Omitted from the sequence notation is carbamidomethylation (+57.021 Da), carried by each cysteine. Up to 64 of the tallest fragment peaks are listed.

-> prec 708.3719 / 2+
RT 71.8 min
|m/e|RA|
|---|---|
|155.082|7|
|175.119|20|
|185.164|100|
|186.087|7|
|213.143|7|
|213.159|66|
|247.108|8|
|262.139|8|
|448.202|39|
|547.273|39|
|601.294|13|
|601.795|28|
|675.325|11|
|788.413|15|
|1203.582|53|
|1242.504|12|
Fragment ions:
185.16: a2
213.16: b2
1203.58: y11
448.20: y4
547.27: y5
788.41: y7
675.33: y6
262.14: y2
186.09: int. AN
Candidates, best first:
1. IVANTEIQVGEDK, 0.99
Modifications: none
Formula: C60H102N16O23
Calculated monoisotopic mass: 1414.7304 Da
Mass error: -0.8 ppm
Intensity explained: 78%
Bond coverage: 6 of 12
From protein: Insulin-cleaving metalloproteinase outer membrane protein (icmP, Q9HW32)
Protein positions: 160-172
Observed mass: 1414.729 Da
Residues the ladder does not order: I1-V2, A3-E6, G10-E11, D12-K13

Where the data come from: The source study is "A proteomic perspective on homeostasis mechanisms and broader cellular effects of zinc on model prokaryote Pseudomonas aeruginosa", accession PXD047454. The sample comes from Pseudomonas aeruginosa PAO1. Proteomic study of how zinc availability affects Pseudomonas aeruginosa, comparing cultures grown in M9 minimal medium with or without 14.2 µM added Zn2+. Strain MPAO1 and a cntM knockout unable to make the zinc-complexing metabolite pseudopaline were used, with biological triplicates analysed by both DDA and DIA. The sample: material: cells; medium: M9 minimal medium; time: 16 h (mid-log phase). Digestion protease: trypsin. Tandem mass spectra were obtained on Q Exactive.